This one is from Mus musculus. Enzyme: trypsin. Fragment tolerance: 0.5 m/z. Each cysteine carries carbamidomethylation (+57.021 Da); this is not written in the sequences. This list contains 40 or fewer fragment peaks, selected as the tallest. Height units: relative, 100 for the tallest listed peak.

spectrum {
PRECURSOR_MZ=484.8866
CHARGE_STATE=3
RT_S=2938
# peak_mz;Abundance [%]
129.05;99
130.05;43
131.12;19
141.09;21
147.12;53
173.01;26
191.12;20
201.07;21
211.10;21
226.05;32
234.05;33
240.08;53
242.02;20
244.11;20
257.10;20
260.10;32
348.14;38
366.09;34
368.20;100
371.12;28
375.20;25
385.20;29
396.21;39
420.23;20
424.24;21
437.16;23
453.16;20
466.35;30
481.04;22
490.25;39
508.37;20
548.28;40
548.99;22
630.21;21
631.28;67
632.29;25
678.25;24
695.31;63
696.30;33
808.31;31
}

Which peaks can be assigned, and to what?
y1 = 147.12 | y2 = 234.05 | y3 = 348.14 | y5 = 548.28 | y6 = 695.31 | y7 = 808.31 | b7++ = 453.16 | y1-H2O = 129.05 | y6-NH3 = 678.25 | b2-H2O = 240.08 | y6 M+1 = 696.30

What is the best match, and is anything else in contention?
EQQCVIM(ox)AENSK
Est. probability: 99%
Could also be: none

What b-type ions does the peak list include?
b7.

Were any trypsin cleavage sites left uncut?
Missed sites: 0.

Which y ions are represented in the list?
y1, y2, y3, y5, y6 and y7.

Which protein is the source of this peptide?
Plasminogen (Plg, P20918), residues 70 to 81.